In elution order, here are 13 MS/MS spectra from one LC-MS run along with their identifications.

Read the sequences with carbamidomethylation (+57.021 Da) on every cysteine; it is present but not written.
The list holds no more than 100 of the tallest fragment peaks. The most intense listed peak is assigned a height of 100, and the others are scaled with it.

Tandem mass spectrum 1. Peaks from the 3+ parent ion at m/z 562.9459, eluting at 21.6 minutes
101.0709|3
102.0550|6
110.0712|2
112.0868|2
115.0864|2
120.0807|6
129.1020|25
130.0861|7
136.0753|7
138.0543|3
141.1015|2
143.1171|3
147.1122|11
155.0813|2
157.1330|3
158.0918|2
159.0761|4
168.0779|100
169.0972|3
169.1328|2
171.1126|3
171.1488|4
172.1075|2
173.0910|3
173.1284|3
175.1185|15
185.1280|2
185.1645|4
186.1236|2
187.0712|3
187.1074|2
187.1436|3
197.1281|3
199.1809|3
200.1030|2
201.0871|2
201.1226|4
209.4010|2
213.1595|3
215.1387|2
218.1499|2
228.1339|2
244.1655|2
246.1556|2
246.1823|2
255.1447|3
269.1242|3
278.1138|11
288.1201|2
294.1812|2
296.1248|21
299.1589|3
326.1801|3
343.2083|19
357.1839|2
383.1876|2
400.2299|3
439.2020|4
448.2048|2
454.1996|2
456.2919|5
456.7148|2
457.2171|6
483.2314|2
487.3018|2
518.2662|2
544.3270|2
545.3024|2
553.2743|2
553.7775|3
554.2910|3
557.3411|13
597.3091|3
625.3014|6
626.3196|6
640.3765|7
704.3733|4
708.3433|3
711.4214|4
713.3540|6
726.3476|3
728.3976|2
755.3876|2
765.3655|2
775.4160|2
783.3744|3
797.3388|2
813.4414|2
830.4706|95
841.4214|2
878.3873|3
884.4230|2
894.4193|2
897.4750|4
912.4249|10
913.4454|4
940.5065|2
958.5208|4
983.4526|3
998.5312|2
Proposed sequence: EGRNPATGEAM[Oxidation]TIPAR
Confidence: 99%
Assigned peaks: 102.06 (a1), 112.09 (imm(R-NH3)), 158.09 (y1-NH3), 159.08 (a2), 172.11 (y3^2), 175.12 (y1), 187.07 (b2), 246.16 (y2), 269.12 (b5-NH3^2), 288.12 (internal-TGE), 326.18 (y3-NH3), 343.21 (y3), 383.19 (b8-H2O^2), 439.20 (b4-H2O), 448.20 (b9-NH3^2), 456.29 (y4), 456.71 (b9^2), 457.22 (b4), 483.23 (b10-H2O^2), 557.34 (y5), 597.31 (a6), 625.30 (b6), 640.38 (y6-CH4SO), 704.37 (y6), 708.34 (b7-H2O), 726.35 (b7), 765.37 (b8-H2O), 775.42 (y7), 783.37 (b8), 884.42 (a9), 897.48 (y9-CH4SO), 912.42 (b9), 983.45 (b10), 998.53 (y10-CH4SO)

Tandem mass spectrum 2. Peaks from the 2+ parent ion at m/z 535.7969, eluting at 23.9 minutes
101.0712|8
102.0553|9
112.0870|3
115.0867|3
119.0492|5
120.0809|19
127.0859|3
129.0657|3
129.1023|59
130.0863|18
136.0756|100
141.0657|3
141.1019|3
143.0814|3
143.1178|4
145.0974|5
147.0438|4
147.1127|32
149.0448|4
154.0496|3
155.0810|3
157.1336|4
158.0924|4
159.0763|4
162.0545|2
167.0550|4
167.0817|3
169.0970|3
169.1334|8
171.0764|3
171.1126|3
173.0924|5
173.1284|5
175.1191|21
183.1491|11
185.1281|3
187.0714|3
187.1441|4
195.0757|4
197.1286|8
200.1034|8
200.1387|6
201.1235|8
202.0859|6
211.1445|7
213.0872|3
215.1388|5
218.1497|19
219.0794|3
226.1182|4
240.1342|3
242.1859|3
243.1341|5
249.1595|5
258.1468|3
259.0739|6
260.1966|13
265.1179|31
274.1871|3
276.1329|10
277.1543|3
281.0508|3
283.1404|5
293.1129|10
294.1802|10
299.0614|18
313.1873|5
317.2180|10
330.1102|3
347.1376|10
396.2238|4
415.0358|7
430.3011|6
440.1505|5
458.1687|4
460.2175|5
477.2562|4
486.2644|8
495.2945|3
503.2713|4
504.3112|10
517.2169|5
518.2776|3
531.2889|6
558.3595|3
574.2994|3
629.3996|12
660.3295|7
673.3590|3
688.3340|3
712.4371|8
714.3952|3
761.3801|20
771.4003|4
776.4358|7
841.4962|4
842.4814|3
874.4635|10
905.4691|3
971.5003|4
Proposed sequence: VPLTETAPSR
Confidence: 90%
Assigned peaks: 102.06 (imm(E)), 112.09 (imm(R-NH3)), 158.09 (y1-NH3), 169.13 (a2), 175.12 (y1), 197.13 (b2), 477.26 (y9-H2O^2), 486.26 (y9^2), 531.29 (y5), 660.33 (y6), 761.38 (y7), 874.46 (y8)

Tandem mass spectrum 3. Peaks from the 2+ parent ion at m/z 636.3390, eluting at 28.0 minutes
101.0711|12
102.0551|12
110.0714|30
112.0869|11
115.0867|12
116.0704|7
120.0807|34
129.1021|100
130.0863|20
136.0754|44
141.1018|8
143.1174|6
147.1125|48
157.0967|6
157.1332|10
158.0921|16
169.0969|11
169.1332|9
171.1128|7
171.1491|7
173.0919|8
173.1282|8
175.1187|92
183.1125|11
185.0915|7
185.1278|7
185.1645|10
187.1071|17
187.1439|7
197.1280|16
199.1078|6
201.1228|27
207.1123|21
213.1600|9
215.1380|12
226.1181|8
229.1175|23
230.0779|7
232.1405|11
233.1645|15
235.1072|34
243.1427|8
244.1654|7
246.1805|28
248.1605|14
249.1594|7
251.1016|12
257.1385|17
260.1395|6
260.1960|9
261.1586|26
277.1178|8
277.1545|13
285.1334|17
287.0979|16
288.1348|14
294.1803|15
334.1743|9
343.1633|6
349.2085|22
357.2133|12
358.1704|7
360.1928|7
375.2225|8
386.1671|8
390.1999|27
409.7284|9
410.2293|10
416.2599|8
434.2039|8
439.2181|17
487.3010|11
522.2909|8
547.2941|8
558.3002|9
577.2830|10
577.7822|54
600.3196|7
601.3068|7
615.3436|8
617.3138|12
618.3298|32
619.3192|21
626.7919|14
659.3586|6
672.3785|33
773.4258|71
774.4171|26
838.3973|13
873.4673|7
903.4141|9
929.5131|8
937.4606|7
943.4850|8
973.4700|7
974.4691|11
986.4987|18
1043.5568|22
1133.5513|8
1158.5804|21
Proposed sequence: IDGGGVTGQAGALR
Confidence: 99%
Assigned peaks: 101.07 (imm(Q)), 112.09 (imm(R-NH3)), 158.09 (y1-NH3), 175.12 (y1), 201.12 (a2), 229.12 (b2), 230.08 (internal-DGG), 287.10 (internal-DGGG), 343.16 (b4), 358.17 (internal-TGQA), 416.26 (y4), 487.30 (y5), 522.29 (y12^2), 672.38 (y7), 773.43 (y8), 838.40 (b10-H2O), 929.51 (y10), 1043.56 (y12), 1158.58 (y13)

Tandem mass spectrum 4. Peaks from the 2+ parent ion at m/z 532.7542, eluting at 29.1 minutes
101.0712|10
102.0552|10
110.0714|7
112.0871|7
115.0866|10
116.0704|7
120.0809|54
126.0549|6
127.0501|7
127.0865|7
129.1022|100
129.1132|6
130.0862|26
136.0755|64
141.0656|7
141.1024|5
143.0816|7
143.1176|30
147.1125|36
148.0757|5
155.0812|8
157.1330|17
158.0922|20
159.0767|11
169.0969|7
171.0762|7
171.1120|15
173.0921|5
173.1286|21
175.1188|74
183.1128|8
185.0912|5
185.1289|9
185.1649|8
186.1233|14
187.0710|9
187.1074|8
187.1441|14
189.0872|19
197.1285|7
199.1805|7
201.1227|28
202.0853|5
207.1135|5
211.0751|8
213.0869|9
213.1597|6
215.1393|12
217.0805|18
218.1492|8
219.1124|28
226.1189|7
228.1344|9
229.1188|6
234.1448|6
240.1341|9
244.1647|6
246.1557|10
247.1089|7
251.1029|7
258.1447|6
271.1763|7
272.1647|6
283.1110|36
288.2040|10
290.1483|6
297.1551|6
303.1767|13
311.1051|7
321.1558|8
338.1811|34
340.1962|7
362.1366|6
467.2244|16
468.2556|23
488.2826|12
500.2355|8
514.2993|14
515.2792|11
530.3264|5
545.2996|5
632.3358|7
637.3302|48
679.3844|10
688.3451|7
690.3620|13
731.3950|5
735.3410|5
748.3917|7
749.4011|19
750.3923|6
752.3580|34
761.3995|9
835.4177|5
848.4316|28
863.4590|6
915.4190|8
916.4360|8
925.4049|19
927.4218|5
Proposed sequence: SESACELIR
Confidence: 90%
Assigned peaks: 102.06 (imm(E)), 112.09 (imm(R-NH3)), 129.11 (imm(R)), 158.09 (y1-NH3), 175.12 (y1), 189.09 (a2), 217.08 (b2), 271.18 (y2-NH3), 288.20 (y2), 530.33 (y4), 690.36 (y5), 761.40 (y6), 848.43 (y7)

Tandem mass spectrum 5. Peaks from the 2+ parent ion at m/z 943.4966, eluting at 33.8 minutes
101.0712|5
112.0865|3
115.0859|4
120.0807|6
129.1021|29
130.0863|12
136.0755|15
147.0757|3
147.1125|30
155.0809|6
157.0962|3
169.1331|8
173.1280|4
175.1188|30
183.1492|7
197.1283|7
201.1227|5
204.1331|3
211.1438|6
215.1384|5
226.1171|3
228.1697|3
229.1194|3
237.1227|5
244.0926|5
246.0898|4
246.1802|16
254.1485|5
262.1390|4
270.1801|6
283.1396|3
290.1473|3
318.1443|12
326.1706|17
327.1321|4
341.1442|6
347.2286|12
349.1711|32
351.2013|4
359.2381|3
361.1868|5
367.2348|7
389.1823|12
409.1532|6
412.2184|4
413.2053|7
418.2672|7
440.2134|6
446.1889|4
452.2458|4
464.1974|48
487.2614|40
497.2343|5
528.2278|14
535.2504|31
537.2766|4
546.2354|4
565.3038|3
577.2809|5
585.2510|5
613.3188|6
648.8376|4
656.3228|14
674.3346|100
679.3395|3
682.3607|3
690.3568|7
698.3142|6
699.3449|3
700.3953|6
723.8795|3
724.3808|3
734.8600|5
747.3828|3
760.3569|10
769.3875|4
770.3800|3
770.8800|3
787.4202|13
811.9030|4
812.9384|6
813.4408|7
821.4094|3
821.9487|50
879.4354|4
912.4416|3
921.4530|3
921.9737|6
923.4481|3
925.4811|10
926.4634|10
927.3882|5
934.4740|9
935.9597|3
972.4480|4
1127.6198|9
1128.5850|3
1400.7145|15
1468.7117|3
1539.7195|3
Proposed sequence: AGDPVGPIRFESNQATVK
Confidence: 90%
Assigned peaks: 101.07 (a2), 112.09 (imm(R-NH3)), 120.08 (imm(F)), 129.10 (y1-H2O), 130.09 (y1-NH3), 147.11 (y1), 228.17 (y2-H2O), 244.09 (b3), 246.18 (y2), 254.15 (internal-PVG), 341.14 (b4), 347.23 (y3), 351.20 (internal-PVGP), 367.23 (internal-VGPI), 412.22 (a5), 418.27 (y4), 440.21 (b5), 497.23 (b6), 734.86 (b14^2), 770.38 (b15^2), 770.88 (b15^2 13C), 811.90 (b16-H2O^2), 812.94 (y15-H2O^2), 813.44 (y15-NH3^2), 821.95 (y15^2), 1468.71 (b14)

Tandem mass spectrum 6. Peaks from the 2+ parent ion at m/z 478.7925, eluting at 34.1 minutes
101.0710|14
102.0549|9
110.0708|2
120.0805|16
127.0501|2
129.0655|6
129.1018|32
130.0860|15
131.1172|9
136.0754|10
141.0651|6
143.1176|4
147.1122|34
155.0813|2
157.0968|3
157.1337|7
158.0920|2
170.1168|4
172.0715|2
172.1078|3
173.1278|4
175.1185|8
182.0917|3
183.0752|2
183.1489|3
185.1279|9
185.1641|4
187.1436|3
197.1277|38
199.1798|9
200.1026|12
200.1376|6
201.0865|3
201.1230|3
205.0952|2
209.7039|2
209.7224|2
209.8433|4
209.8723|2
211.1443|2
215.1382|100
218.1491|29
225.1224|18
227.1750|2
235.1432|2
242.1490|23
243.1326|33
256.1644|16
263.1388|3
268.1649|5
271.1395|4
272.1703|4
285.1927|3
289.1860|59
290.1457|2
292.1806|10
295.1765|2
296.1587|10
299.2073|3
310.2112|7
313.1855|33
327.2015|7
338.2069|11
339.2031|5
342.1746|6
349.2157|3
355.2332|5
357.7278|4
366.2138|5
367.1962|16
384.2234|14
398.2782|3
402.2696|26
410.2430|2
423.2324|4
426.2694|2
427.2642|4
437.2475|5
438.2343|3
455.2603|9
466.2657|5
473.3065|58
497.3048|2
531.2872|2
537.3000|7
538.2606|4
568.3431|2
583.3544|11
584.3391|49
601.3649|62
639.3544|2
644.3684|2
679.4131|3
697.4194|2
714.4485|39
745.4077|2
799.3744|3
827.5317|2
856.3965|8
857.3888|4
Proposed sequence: ELIQAIAAK
Confidence: 99%
Assigned peaks: 101.07 (imm(Q)), 102.05 (a1), 129.10 (y1-H2O), 130.09 (y1-NH3), 147.11 (y1), 157.13 (internal-AI-CO), 172.11 (internal-QA-CO), 185.13 (internal-AI), 199.18 (internal-LI-CO), 200.10 (internal-QA), 200.14 (y2-H2O), 201.12 (y2-NH3), 215.14 (a2), 218.15 (y2), 225.12 (b2-H2O), 227.18 (internal-LI), 242.15 (internal-IQ), 243.13 (b2), 256.16 (internal-AIA), 289.19 (y3), 313.19 (internal-IQA), 327.20 (internal-AIAA), 338.21 (b3-H2O), 349.22 (y7-NH3^2), 355.23 (internal-LIQ), 357.73 (y7^2), 384.22 (internal-QAIA), 402.27 (y4), 426.27 (internal-LIQA), 466.27 (b4-H2O), 473.31 (y5), 537.30 (b5-H2O), 584.34 (y6-NH3), 601.36 (y6), 697.42 (y7-NH3), 714.45 (y7), 827.53 (y8)

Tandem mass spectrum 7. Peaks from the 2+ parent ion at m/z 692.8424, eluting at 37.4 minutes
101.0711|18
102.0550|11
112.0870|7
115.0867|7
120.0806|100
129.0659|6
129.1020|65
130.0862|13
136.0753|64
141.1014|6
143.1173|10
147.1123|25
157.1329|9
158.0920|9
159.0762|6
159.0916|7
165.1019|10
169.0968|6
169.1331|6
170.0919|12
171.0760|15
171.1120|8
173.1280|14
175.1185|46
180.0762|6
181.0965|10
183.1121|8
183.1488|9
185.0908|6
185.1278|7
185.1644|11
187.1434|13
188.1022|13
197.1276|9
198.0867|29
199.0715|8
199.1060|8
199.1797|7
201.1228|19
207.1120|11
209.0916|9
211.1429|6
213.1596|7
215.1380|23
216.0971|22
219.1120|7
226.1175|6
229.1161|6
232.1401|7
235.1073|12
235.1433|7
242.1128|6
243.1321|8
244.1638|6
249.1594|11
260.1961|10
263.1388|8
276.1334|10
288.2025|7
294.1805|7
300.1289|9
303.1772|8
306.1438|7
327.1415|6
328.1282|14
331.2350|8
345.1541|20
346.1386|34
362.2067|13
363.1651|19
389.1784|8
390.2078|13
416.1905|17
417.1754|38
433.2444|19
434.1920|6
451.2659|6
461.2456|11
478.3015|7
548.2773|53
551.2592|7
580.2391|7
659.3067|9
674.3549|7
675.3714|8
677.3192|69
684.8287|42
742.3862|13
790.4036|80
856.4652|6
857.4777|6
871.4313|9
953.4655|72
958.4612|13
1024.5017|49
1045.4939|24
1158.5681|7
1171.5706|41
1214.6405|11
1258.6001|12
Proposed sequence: EPISSEYQYLR
Confidence: 90%
Assigned peaks: 101.07 (imm(Q)), 102.06 (a1), 112.09 (imm(R-NH3)), 136.08 (imm(Y)), 158.09 (y1-NH3), 175.12 (y1), 199.11 (a2), 209.09 (b2-H2O), 288.20 (y2), 451.27 (y3), 742.39 (y5), 871.43 (y6), 958.46 (y7), 1045.49 (y8), 1158.57 (y9)

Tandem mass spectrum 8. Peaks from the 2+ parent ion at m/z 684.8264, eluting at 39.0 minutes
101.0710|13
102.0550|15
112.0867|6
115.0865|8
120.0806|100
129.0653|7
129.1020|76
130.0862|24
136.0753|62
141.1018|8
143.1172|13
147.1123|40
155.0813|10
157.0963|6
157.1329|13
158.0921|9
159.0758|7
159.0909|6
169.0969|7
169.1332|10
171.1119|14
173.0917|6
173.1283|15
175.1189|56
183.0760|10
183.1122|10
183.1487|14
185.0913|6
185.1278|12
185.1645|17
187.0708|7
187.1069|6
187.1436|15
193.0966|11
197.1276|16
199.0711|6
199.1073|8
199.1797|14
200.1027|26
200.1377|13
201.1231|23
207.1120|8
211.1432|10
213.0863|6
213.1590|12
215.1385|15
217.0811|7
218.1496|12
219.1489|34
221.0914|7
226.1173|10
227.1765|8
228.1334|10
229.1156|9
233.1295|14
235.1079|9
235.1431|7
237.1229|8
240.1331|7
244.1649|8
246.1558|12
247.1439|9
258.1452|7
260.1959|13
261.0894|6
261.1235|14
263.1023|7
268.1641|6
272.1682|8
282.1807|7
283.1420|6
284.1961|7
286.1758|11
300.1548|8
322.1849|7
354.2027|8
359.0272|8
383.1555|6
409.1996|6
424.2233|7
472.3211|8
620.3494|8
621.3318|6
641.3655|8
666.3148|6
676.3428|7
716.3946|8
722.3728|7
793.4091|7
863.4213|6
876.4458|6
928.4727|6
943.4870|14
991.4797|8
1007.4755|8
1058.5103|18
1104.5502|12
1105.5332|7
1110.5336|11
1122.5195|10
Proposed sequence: VFDGSM[Oxidation]EDLLAR
Confidence: 99%
Assigned peaks: 102.06 (imm(E)), 112.09 (imm(R-NH3)), 120.08 (imm(F)), 158.09 (y1-NH3), 175.12 (y1), 219.15 (a2), 246.16 (y2), 247.14 (b2), 472.32 (y4), 716.39 (y6), 863.42 (y7), 943.49 (y9-CH4SO), 1007.48 (y9), 1058.51 (y10-CH4SO), 1122.52 (y10)

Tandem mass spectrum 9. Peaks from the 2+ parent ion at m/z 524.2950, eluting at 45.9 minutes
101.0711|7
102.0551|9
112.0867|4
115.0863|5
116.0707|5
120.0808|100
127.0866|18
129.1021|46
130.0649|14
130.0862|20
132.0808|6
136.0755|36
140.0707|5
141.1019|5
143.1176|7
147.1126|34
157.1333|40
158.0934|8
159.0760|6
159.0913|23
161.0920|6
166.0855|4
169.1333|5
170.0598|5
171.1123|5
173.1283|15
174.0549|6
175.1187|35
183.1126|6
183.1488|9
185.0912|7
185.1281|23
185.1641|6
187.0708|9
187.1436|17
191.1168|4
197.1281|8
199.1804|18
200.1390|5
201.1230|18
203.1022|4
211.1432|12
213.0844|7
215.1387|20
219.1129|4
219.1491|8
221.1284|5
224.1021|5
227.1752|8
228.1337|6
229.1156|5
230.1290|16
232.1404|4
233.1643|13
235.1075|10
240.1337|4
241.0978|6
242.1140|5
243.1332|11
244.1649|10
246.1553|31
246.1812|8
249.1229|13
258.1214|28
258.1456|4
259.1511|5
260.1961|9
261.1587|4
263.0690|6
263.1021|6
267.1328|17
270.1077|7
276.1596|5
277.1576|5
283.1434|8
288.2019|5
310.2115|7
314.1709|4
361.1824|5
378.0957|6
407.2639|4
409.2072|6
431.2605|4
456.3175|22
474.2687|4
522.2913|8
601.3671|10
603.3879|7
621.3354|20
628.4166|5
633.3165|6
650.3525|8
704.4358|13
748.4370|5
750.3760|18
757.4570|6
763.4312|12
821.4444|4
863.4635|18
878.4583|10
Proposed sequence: AIIEFIDAR
Confidence: 95%
Assigned peaks: 102.06 (imm(E)), 112.09 (imm(R-NH3)), 120.08 (imm(F)), 157.13 (a2), 158.09 (y1-NH3), 175.12 (y1), 185.13 (b2), 246.16 (y2), 361.18 (y3), 474.27 (y4), 621.34 (y5), 750.38 (y6), 863.46 (y7)

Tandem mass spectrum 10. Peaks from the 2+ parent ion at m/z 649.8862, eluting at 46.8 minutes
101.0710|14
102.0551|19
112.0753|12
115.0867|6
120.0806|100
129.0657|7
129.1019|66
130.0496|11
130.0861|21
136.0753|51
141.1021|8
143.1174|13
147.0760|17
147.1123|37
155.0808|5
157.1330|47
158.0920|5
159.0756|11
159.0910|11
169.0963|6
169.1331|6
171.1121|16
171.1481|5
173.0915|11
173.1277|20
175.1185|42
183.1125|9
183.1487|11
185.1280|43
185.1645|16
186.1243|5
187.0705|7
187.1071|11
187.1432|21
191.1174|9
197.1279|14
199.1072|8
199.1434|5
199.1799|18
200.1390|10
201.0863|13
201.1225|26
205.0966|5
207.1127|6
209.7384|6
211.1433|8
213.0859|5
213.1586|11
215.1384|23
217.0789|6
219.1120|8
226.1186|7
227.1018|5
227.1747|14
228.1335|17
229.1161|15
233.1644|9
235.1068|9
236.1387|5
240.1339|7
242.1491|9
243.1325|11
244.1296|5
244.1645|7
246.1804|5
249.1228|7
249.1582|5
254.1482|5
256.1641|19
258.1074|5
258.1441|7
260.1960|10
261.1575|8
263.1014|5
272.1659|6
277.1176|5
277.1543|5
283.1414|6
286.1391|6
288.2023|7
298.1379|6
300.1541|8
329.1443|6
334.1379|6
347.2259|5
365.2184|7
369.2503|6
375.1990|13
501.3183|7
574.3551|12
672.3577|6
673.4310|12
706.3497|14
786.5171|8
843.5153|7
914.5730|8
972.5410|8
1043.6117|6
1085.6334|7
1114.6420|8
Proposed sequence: AIAEQLVNLTVK
Confidence: 99%
Assigned peaks: 101.07 (imm(Q)), 102.06 (imm(E)), 129.10 (y1-H2O), 130.09 (y1-NH3), 147.11 (y1), 157.13 (a2), 185.13 (b2), 246.18 (y2), 256.16 (b3), 347.23 (y3), 574.36 (y5), 673.43 (y6), 786.52 (y7), 914.57 (y8), 1043.61 (y9), 1114.64 (y10)

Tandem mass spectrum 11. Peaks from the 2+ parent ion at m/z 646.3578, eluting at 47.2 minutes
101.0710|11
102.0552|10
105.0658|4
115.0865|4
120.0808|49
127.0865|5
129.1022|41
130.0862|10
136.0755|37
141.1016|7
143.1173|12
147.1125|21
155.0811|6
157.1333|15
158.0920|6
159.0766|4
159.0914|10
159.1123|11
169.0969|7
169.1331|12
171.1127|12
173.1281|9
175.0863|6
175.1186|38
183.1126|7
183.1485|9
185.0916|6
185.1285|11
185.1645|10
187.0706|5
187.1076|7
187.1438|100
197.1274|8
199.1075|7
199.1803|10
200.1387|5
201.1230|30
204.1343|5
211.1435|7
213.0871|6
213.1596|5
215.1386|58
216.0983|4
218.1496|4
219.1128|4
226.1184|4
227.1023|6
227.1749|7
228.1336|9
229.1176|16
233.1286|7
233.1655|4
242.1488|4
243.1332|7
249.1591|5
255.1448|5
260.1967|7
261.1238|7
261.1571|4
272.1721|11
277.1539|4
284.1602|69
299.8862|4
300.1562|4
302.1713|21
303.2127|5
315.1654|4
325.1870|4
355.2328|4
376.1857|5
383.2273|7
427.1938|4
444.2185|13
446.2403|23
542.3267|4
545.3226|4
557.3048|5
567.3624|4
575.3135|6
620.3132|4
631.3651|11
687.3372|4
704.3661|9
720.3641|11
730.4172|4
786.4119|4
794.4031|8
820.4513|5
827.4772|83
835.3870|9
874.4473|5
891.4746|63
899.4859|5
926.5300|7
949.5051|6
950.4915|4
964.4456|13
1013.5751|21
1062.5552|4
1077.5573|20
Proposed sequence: TLSVPYLM[Oxidation]VPR
Confidence: 99%
Assigned peaks: 136.08 (imm(Y)), 158.09 (y1-NH3), 175.12 (y1), 187.14 (a2), 197.13 (b2-H2O), 215.14 (b2), 255.14 (y2-NH3), 272.17 (y2), 284.16 (b3-H2O), 302.17 (b3), 383.23 (b4-H2O), 446.24 (y7^2), 567.36 (y5-CH4SO), 620.31 (internal-PYLM[Oxidation]V), 631.37 (y5), 827.48 (y7-CH4SO), 874.45 (y7-NH3), 891.47 (y7), 1013.58 (y9-CH4SO)

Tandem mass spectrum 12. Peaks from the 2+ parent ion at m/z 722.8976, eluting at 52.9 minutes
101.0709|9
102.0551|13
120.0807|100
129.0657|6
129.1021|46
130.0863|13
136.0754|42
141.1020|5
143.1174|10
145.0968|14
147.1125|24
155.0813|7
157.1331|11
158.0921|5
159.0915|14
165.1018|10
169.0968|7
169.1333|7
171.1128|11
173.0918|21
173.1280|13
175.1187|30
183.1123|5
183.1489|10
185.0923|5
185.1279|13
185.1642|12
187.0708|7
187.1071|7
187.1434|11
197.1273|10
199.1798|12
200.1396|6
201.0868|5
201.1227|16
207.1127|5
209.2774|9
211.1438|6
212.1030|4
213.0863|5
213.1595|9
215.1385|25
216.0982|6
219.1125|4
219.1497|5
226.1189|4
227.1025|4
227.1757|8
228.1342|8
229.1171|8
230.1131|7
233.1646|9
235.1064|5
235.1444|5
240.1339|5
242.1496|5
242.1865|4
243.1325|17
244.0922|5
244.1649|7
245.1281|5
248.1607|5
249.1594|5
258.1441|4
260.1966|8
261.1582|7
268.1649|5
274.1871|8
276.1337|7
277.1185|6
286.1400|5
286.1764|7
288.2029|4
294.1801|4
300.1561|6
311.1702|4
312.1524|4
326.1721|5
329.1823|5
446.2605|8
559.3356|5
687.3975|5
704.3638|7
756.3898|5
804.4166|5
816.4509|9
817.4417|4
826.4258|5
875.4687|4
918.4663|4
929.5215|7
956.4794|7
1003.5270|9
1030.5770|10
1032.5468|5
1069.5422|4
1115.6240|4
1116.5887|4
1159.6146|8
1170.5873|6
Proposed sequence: TALETLEQLGELK
Confidence: 99%
Assigned peaks: 101.07 (imm(Q)), 102.06 (imm(E)), 129.10 (y1-H2O), 130.09 (y1-NH3), 145.10 (a2), 147.11 (y1), 155.08 (b2-H2O), 173.09 (b2), 242.19 (y2-H2O), 260.20 (y2), 268.16 (b3-H2O), 286.18 (b3), 446.26 (y4), 559.34 (y5), 687.40 (y6), 816.45 (y7), 929.52 (y8), 1030.58 (y9), 1159.61 (y10)

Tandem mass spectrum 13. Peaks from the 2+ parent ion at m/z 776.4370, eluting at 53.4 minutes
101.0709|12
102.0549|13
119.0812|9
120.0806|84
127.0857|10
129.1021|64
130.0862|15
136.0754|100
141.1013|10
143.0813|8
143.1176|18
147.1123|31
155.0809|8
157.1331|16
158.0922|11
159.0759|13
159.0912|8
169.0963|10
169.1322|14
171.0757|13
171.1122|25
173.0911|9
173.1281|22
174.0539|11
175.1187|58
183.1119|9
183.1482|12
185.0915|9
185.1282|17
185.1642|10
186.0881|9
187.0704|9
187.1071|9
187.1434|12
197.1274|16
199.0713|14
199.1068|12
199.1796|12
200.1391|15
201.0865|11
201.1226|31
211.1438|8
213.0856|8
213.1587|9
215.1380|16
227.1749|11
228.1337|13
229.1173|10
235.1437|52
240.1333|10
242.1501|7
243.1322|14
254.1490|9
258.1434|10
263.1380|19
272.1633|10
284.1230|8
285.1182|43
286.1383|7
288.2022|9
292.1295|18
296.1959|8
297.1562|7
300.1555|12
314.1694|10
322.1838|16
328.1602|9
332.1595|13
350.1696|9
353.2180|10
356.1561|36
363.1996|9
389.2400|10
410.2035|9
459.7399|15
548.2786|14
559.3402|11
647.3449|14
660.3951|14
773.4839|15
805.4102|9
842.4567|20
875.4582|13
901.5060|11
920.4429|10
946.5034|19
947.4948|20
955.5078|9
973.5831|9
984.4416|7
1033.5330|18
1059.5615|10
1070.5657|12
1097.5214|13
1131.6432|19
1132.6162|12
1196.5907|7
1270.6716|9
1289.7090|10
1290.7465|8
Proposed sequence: VYSAGTSILTGILEK
Confidence: 99%
Assigned peaks: 102.05 (imm(E)), 129.10 (y1-H2O), 130.09 (y1-NH3), 136.08 (imm(Y)), 147.11 (y1), 235.14 (a2), 258.14 (y2-H2O), 263.14 (b2), 332.16 (b3-H2O), 350.17 (b3), 389.24 (y3), 559.34 (y5), 660.40 (y6), 773.48 (y7), 973.58 (y9), 1131.64 (y11), 1289.71 (y13)

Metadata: Digested with trypsin. Mass spectrometer used: Q Exactive HF.